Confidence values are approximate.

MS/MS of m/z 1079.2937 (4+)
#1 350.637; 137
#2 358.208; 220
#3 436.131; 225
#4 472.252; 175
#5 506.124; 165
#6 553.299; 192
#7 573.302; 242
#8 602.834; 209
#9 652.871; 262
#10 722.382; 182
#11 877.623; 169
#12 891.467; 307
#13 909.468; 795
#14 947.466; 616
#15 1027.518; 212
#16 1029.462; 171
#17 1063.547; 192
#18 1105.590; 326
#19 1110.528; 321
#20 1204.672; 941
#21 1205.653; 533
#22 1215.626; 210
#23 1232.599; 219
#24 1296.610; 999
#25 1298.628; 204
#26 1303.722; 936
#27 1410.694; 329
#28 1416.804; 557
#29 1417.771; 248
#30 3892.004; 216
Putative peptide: unassigned

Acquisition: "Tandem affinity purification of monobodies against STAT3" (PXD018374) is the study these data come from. Organism(s): Homo sapiens. Instrument | Q Exactive.